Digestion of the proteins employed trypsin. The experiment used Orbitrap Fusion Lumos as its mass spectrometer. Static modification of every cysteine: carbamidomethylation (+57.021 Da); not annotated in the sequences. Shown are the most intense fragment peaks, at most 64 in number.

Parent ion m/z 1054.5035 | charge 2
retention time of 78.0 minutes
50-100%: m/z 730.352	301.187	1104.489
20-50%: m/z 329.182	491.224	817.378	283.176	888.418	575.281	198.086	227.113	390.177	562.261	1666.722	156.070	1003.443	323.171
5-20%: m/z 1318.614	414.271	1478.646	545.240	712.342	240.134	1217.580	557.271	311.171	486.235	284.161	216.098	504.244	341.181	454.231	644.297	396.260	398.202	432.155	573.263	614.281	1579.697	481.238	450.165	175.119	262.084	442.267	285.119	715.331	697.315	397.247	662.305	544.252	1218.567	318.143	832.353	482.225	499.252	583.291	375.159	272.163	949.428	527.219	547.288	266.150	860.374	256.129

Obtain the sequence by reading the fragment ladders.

A precursor at m/z 1054.5035 with charge 2+ means a neutral mass of 2106.992 Da.

Series: y; read from: C-terminus; start: water plus a proton (19.018):
y2 227.113: +208.095 = a gap consistent with A + H
y3 390.177: +163.064 = Y
y4 491.224: +101.047 = T
y5 562.261: +71.037 = A
y7 730.352: +168.091 = a gap consistent with A + P
y8 817.378: +87.026 = S
y9 888.418: +71.040 = A
y10 1003.443: +115.025 = D
y11 1104.489: +101.046 = T
y12 1217.580: +113.091 = L/I
y13 1318.614: +101.034 = T
y14 1478.646: +160.032 = C(+57.02)
y15 1579.697: +101.051 = T
y16 1666.722: +87.025 = S
Step from the final y ion to the whole peptide (MH+): 441.28 = a gap of unknown composition

b-ion ladder, read starting at the N-terminus, from a single proton (1.007):
b? 216.098: +215.091 = a gap consistent with N + T, or Q + S
b? 329.182: +113.084 = L/I
b? 442.267: +113.085 = L/I

Combined: [gap 215.091]LLSTCTLTDAS[gap 168.091]ATY[gap 208.095]. These steps give only the mass of each gap. I and L are not distinguished.

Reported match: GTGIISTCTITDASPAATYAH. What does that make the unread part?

- GTG: calculated 215.091, observed 215.091
- PA: calculated 168.090, observed 168.091
- AH: calculated 208.096, observed 208.095
Whole peptide: calculated 2106.989 Da, measured 2106.992.

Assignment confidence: 0.99
Peak labels: 198.086 is b3-H2O, 216.098 is b3, 227.113 is y2, 240.134 is PAA internal, 256.129 is ASP internal, 262.084 is TC internal, 301.187 is a4, 311.171 is b4-H2O, 329.182 is b4, 341.181 is PAAT internal, 390.177 is y3, 414.271 is a5, 442.267 is b5, 450.165 is STCT internal, 491.224 is y4, 504.244 is PAATY internal, 544.252 is y5-H2O, 562.261 is y5, 575.281 is PAATYA internal, 712.342 is y7-H2O, 730.352 is y7, 817.378 is y8, 888.418 is y9, 1003.443 is y10, 1104.489 is y11, 1217.580 is y12, 1318.614 is y13, 1478.646 is y14, 1579.697 is y15, 1666.722 is y16